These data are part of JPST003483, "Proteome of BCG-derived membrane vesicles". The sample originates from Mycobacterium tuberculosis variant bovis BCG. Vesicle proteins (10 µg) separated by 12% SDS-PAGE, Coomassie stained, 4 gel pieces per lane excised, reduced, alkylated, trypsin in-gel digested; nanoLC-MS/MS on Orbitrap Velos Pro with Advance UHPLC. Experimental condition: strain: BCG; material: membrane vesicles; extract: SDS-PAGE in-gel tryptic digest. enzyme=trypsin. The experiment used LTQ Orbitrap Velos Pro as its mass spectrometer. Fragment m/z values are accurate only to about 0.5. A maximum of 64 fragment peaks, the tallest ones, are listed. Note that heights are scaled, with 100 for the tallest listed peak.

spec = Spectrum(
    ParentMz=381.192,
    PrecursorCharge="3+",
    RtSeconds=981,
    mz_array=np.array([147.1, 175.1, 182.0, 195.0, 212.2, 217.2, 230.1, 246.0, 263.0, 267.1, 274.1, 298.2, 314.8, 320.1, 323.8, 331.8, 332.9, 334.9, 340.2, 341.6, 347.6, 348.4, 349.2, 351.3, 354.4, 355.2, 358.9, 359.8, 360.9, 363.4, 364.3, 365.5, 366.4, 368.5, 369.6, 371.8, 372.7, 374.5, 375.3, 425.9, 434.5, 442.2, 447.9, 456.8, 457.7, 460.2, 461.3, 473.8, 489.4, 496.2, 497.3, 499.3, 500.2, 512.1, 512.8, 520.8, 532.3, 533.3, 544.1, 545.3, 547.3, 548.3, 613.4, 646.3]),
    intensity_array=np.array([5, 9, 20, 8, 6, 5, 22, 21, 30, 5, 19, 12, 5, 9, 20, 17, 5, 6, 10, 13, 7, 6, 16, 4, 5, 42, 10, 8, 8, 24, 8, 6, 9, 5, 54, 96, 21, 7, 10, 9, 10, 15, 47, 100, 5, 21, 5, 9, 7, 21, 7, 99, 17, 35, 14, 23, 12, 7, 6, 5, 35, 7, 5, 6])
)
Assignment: TQEHVSGEVR
Probability correct: 99%
Mods: none
Formula: C46H76N16O18
Theoretical neutral mass: 1140.5523 Da
Matched intensity: 31%
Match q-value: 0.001
From protein: Argininosuccinate synthase (argG, P9WPW7)
Order not shown by the fragments: E3-H4, G7-E8
Interpreted peaks: y(8)++ = 456.8, y(5) = 547.3, y(9)++ = 520.8, b(2) = 230.1, b(4) = 496.2, y(4) = 460.2, y(6)++ = 323.8, y(2) = 274.1, y(4)-H2O = 442.2, b(6)++ = 341.6, b(5)++ = 298.2, precursor-H2O+++ = 375.3, y(1) = 175.1, y(5) isotope = 548.3, b(4) isotope = 497.3, y(6) = 646.3, y(4) isotope = 461.3